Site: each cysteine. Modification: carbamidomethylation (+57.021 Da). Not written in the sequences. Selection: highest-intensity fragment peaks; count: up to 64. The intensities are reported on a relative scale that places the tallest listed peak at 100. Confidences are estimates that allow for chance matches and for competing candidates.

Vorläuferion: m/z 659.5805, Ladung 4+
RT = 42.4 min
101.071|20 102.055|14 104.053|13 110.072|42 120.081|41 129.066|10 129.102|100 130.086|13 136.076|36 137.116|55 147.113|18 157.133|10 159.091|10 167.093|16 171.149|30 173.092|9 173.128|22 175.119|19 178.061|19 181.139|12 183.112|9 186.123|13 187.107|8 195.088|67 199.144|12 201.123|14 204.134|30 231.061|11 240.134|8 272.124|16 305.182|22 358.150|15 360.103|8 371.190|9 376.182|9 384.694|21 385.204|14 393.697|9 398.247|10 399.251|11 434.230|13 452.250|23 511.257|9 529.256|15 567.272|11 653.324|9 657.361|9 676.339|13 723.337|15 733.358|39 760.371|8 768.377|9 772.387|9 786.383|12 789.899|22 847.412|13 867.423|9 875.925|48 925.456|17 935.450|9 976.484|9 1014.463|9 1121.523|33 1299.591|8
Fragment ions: Q immonium (101.07), E immonium (102.06), M immonium (104.05), H immonium (110.07), F immonium (120.08), y1-H2O (129.10), y1-NH3 (130.09), Y immonium (136.08), y1 (147.11), a2 (167.09), AT internal (173.09), TV-CO internal (173.13), TV-H2O internal (183.11), y2-H2O (186.12), y2-NH3 (187.11), b2 (195.09), TV internal (201.12), y2 (204.13), VGD internal (272.12), y3 (305.18), b3 (358.15), b7-H2O(2+) (384.69), b7(2+) (393.70), b8-H2O(2+) (434.23), y4 (452.25), b10(2+) (529.26), y5 (567.27), y12(2+) (676.34), y13(2+) (733.36), b7-H2O (768.38), b7 (786.38), y14(2+) (789.90), y15(2+) (847.41), y16(2+) (875.93), y17(2+) (925.46)
First choice: GHYKQATVGDINTERPGMLDFTGK (confidence 99%)
Mods: none | Chemical formula: C114H179N33O37S | Mass error: +2.6 ppm | Explained intensity: 67% | Bonds covered: 13 of 23 | Taxon: Homo sapiens

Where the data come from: Species sampled: Homo sapiens. Fragmentation used: HCD.